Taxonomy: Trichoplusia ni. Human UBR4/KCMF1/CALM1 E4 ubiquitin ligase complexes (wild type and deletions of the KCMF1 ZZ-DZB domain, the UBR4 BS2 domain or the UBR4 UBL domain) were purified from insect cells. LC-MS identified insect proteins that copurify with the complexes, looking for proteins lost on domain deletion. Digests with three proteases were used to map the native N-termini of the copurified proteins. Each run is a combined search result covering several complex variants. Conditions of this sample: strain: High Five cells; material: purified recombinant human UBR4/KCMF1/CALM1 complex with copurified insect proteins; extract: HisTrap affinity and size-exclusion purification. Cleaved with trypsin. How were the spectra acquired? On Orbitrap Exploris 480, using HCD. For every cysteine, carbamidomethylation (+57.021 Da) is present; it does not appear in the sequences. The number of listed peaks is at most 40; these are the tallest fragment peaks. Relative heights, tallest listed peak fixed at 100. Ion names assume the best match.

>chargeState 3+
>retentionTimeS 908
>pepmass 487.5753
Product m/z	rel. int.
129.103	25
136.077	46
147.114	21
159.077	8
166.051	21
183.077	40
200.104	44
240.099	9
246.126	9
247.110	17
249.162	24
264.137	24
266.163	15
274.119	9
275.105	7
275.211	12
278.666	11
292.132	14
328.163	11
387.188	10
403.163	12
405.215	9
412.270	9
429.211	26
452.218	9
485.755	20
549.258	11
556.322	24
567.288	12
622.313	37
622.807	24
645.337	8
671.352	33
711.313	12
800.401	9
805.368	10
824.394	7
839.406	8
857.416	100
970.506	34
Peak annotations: 147.114 y1 | 275.211 y2 | 412.270 y3 | 556.322 y5 | 278.666 y5++ | 671.352 y6 | 800.401 y7 | 857.416 y8 | 429.211 y8++ | 970.506 y9 | 485.755 y9++ | 567.288 y10++ | 200.104 b2 | 328.163 b3 | 129.103 y1-H2O | 839.406 y8-H2O | 622.313 y11-H2O++ | 622.807 y11-NH3++ | 183.077 b2-NH3 | 264.137 int QY-CO | 266.163 int HK | 292.132 int QY | 405.215 int QYL | 136.077 immonium Y
Candidates:
#1 AQQYLGEDGSHKK | confident
PTMs: none
Monoisotopic mass: 1459.7056 Da
Intensity explained: 77%
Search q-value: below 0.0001
Protein: dual-specificity kinase (LOC113495965, A0A7E5VR02)
Residues: 125-137
Organism: Trichoplusia ni